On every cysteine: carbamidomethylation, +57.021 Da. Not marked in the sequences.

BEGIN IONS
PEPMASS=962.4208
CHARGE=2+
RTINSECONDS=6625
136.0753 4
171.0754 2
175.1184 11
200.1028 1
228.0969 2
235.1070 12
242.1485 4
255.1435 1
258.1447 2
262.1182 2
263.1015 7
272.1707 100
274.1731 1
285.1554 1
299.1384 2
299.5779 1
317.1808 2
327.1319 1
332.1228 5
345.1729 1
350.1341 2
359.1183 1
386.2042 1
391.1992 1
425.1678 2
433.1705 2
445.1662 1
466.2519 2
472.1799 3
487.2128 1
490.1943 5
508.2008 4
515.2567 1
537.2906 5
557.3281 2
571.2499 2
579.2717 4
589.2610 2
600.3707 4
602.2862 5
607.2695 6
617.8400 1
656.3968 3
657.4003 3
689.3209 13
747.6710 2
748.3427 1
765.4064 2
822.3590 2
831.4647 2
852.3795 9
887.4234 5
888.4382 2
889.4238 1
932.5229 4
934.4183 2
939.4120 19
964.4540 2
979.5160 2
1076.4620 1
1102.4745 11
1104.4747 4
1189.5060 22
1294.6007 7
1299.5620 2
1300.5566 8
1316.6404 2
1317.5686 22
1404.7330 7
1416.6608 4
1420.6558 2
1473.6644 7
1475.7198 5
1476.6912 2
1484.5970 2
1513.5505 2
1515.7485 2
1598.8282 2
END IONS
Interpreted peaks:
m/z 175.1184: y1
m/z 272.1707: y2
m/z 515.2567: y4
m/z 602.2862: y5
m/z 689.3209: y6
m/z 852.3795: y7
m/z 939.4120: y8
m/z 1102.4745: y9
m/z 1189.5060: y10
m/z 1317.5686: y11
m/z 1473.6644: y13
m/z 263.1015: b2
m/z 350.1341: b3
m/z 508.2008: b5
m/z 607.2695: b6
m/z 822.3590: b8
m/z 255.1435: y2-NH3
m/z 1299.5620: y11-H2O
m/z 332.1228: b3-H2O
m/z 433.1705: b4-H2O
m/z 490.1943: b5-H2O
m/z 589.2610: b6-H2O
m/z 235.1070: a2
m/z 579.2717: a6
m/z 258.1447: TGV internal
m/z 285.1554: GVQ internal
m/z 345.1729: STGV internal
m/z 386.2042: TGVQ internal
m/z 425.1678: SYSS internal
m/z 136.0753: Imm-Y
Best candidate: DFSTGVQSYSYSSQDPR
Est. probability: 0.99
PTMs: none; Chemical formula: C82H118N22O32; Theoretical neutral mass: 1922.8282 Da; Bonds covered: 14 of 16; Observed mass: 1922.827 Da; Residues whose order the peaks leave open: D1-F2, Q14-D15

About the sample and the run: Taxon: Homo sapiens. Experimental condition: strain: K562; treatment: none (nuclear proteome); extract: nuclear extract, FASP digest; method: label-free, SAX fractionation; fraction: SAX pH 8. Fragmentation type: HCD.